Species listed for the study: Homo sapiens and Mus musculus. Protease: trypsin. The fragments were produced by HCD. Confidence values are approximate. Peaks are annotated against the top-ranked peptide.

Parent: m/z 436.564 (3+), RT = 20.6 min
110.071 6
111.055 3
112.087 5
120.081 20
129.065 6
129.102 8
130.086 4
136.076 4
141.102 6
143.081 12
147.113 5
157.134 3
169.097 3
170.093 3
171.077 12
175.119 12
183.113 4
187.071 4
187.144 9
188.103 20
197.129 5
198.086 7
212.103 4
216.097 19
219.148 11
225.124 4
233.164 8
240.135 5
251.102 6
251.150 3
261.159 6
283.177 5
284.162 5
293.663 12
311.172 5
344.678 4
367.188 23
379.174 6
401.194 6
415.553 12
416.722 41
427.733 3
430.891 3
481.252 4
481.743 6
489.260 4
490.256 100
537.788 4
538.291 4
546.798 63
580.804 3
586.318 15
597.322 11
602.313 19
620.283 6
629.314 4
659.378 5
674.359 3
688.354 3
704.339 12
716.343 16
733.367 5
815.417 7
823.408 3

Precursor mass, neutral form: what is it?
(m/z − 1.00728) × 3 = 1306.670 Da.

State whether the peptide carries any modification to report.
No modifications to list.

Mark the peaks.
  175.119 y1 +R
  733.367 y6
  367.188 y6++
  416.722 y7++ +V
  490.256 y8++ +F
  546.798 y9++ +L
  597.322 y10++ +T
  216.097 b2 +NT
  629.314 y5-NH3
  716.343 y6-NH3
  815.417 y7-NH3
  481.252 y8-H2O++
  481.743 y8-NH3++
  537.788 y9-H2O++
  538.291 y9-NH3++
  198.086 b2-H2O
  311.172 b3-H2O
  188.103 a2
  430.891 precursor-NH3+++
  233.164 internal LF-CO
  261.159 internal LF
  112.087 R-NH3 immonium
  120.081 F immonium

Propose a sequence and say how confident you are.
NTLFVSNNSRR 0.99

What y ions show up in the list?
y1, y6, y7, y8, y9 and y10.